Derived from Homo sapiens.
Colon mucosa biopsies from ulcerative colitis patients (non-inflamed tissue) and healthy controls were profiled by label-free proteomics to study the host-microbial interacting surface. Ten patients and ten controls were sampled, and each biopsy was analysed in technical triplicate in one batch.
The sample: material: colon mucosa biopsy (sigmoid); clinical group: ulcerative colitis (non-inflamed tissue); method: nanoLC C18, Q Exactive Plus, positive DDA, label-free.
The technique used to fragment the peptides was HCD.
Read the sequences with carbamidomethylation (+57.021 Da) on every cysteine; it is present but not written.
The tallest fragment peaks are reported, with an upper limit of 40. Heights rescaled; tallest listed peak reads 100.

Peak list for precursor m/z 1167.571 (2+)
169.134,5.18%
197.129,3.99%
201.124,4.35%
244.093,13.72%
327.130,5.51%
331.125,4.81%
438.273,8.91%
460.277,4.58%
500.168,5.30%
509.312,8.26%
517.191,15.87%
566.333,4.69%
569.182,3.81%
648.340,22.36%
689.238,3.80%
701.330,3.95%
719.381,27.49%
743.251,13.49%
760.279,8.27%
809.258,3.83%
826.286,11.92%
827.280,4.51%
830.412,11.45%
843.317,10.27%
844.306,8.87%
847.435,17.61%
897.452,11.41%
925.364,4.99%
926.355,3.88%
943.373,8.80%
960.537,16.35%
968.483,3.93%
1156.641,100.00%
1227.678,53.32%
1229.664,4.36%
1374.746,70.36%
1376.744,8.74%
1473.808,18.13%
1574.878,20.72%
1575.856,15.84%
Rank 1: ADSNENETVFAPVIQAGMEALK (confidence 0.99)
PTMs: none | Share of listed intensity explained: 82% | From protein: Protein transport protein Sec24D (SEC24D, O94855) | Location: 548-569 | Protein's organism: Homo sapiens | Neutral mass: 2333.127 Da | Order taken from the database: A1-E5, N6-E7, P12-I14, G17-M18, E19-K22
Labelled peaks:
460.277 y4
648.340 y6
719.381 y7
847.435 y8
1156.641 y11
1227.678 y12
1374.746 y13
1473.808 y14
1574.878 y15
517.191 b5
760.279 b7
830.412 y8-NH3
500.168 b5-NH3
743.251 b7-NH3
843.317 b8-H2O
844.306 b8-NH3
943.373 b9-NH3
169.134 int. PV-CO
197.129 int. PV
201.124 int. TV
244.093 int. NE
331.125 int. SNE
438.273 int. PVIQ
509.312 int. PVIQA
566.333 int. PVIQAG